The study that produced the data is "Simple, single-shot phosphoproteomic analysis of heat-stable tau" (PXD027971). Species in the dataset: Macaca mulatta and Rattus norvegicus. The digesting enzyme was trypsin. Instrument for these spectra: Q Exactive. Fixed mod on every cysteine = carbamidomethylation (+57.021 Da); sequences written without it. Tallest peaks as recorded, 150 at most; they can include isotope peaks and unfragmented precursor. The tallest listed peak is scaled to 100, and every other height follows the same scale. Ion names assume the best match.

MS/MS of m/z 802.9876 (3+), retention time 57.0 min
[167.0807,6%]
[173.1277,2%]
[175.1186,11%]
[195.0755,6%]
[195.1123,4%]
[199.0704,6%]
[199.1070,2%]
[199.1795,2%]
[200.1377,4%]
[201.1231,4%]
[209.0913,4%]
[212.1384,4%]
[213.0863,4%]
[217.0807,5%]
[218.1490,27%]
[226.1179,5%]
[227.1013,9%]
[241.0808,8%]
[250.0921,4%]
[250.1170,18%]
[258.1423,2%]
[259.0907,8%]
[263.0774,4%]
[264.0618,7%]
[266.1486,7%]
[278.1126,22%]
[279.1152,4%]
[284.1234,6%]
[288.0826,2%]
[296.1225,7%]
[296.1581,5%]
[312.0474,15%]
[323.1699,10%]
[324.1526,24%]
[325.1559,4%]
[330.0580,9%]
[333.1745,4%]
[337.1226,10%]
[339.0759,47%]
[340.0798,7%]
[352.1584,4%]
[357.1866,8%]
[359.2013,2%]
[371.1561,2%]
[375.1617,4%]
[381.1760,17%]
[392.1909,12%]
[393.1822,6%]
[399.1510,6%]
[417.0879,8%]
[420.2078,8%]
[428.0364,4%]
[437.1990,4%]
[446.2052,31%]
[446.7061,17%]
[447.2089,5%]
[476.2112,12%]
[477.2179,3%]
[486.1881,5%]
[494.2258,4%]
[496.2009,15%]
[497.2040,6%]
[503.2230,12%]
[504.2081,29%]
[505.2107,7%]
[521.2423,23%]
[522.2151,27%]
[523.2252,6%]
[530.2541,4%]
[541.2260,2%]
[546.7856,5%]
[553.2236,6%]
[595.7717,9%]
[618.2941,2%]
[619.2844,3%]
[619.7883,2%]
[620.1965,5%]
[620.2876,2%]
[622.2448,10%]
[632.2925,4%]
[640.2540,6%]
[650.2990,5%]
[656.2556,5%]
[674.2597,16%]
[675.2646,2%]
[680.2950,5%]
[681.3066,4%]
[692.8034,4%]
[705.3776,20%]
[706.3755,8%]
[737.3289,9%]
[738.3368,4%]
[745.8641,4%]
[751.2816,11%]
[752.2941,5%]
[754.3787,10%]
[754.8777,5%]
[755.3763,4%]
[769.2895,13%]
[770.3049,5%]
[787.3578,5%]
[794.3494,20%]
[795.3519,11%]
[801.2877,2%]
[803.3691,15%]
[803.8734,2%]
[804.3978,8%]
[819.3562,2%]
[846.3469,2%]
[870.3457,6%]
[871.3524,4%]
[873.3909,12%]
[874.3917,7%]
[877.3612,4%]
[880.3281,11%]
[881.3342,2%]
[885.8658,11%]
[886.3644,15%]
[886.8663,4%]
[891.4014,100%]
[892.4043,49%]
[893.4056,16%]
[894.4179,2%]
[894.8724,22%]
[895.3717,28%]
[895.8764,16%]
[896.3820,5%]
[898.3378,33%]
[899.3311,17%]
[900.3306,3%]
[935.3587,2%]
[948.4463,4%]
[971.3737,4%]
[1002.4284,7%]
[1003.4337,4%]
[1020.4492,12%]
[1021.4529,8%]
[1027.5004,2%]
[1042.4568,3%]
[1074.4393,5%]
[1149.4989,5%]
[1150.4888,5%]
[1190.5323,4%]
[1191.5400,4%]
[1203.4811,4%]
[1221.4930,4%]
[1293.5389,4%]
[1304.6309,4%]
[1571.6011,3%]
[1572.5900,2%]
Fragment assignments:
199.07 b2-98
200.14 y2-18
201.12 y2-17
218.15 y2
266.15 PPA internal
284.12 PAD internal
288.08 DDG internal
296.12 b3-98
323.17 PPQ internal
333.17 y3
371.16 EPGS internal
381.18 PPAD internal
399.15 PADD internal
420.21 y4
437.20 y9-18^2
446.21 y9^2
446.71 y9^2+i
447.21 y9^2+2i
496.20 PPADD internal
497.20 PPADD internal+i
553.22 PPADDG internal
632.29 y6-18
650.30 y6
737.33 y7
738.34 y7+i
794.35 y8
795.35 y8+i
846.35 y17^2
873.39 y9-18
874.39 y9-18+i
885.87 y18-18^2
886.36 y18-17^2
886.87 y18-17^2+i
891.40 y9
892.40 y9+i
893.41 y9+2i
894.87 y18^2
895.37 y18^2+i
895.88 y18^2+2i
896.38 y18^2+3i
1002.43 y10-18
1003.43 y10-18+i
1020.45 y10
1021.45 y10+i
1293.54 y13
Best hit: ES[Phospho]PPQPPADDGSEEPGSETSDAK [highly likely, 85%]; alternatively ESPPQPPADDGS[Phospho]EEPGSETSDAK [less likely, 15%]
Same sequence; the site is what is uncertain.
PTMs: phosphorylation on S2
Chemical formula: C94H144N25O47P
Calculated monoisotopic mass: 2405.9384 Da
Explained intensity: 42%
Bond coverage: 11 of 22
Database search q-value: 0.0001
Precursor neutral mass: 2405.941 Da
Order not shown by the fragments: E1-Q5, P7-D10, G11-E13, E18-T19, A22-K23